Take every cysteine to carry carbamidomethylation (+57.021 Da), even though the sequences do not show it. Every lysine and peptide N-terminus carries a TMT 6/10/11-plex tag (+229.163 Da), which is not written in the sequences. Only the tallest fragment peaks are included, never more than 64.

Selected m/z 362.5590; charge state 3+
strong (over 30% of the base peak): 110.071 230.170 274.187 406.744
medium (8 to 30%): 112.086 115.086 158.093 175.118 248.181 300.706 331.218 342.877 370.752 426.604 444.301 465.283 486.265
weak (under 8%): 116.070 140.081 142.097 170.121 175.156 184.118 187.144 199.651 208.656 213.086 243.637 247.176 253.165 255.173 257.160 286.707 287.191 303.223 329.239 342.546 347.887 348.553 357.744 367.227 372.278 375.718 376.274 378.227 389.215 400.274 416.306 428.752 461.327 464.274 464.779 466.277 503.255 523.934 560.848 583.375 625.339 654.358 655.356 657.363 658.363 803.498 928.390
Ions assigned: 175.118 (y1+ +R) | 274.187 (y2+ +V) | 389.215 (y3+ +D) | 486.265 (y4+ +P) | 243.637 (y4++) | 378.227 (y6++ +IR) | 331.218 (b1+ +T) | 444.301 (b2+ +I) | 300.706 (b3++ +R) | 406.744 (b5++ +PD) | 158.093 (y1-NH3+) | 257.160 (y2-NH3+) | 625.339 (y5-NH3+) | 583.375 (b3-NH3+) | 303.223 (a1+) | 416.306 (a2+) | 213.086 (internal PD) | 112.086 (immonium R-NH3) | 230.170 (tag ion)
First choice: TIRPDVR [firm, 99%]
Modifications: only the fixed ones | Chemical formula: C44[13C]4H85N14[15N]O13 | Calculated mass: 1084.6556 Da | Bond coverage: 6 of 6 | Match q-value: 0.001 | Order not shown by the fragments: none

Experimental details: The sample comes from Bos taurus. Conditions of this sample: material: serum; time: 12-24 h after calving; mixed groups: retained placenta and physiologic puerperium samples plus pooled internal standard. The protein sample was treated with trypsin for digestion. The instrument used was Q Exactive.